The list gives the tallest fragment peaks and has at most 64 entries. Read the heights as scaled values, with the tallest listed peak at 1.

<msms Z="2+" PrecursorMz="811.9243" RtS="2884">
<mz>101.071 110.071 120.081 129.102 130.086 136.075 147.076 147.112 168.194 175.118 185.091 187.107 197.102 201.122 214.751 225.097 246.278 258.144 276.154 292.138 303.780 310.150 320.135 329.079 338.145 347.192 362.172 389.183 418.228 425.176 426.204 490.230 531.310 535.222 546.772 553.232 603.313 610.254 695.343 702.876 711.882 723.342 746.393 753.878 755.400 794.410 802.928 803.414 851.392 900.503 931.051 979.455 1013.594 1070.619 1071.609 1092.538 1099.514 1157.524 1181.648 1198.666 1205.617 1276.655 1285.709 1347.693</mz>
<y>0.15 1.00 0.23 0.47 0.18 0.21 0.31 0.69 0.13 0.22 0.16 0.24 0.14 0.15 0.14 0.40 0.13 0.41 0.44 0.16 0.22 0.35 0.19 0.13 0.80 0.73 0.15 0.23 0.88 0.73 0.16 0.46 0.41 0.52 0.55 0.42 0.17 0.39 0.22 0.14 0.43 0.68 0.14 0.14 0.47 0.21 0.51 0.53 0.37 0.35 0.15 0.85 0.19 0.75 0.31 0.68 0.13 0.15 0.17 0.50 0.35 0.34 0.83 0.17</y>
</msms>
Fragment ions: 147.112 (y1), 276.154 (y2), 347.192 (y3), 418.228 (y4), 531.310 (y5), 900.503 (y8), 1013.594 (y9), 1070.619 (y10), 1198.666 (y11), 1285.709 (y12), 711.882 (y13²⁺), 755.400 (y14²⁺), 338.145 (b3), 425.176 (b4), 553.232 (b5), 610.254 (b6), 723.342 (b7), 362.172 (b7²⁺), 851.392 (b8), 426.204 (b8²⁺), 979.455 (b9), 490.230 (b9²⁺), 1092.538 (b10), 546.772 (b10²⁺), 1205.617 (b11), 603.313 (b11²⁺), 1276.655 (b12), 1347.693 (b13), 129.102 (y1-H2O), 130.086 (y1-NH3), 258.144 (y2-H2O), 1181.648 (y11-NH3), 702.876 (y13-H2O²⁺), 746.393 (y14-H2O²⁺), 320.135 (b3-H2O), 535.222 (b5-H2O), 310.150 (a3), 695.343 (a7), 803.414 (parent-NH3²⁺), 197.102 (int(SH-CO)), 225.097 (int(SH)), 101.071 (imm. Q), 110.071 (imm. H)
Peptide call: [+42.0106]-ASHSQGIQQLLAAEK, 99%
Modified residues: acetylation on the N-terminus; Calculated mass: 1621.8424 Da; Precursor error: -5.1 ppm; Intensity explained: 82%; Backbone bonds with an ion: 14 of 14; Measured neutral mass: 1621.834 Da; Order not fixed by the main ion series: none

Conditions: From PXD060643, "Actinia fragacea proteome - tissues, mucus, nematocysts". The sample was prepared from Actinia fragacea. Experimental condition: extract: SDT buffer protein extract, trypsin digest. Digestion protease: trypsin. Setup: Q Exactive HF, HCD.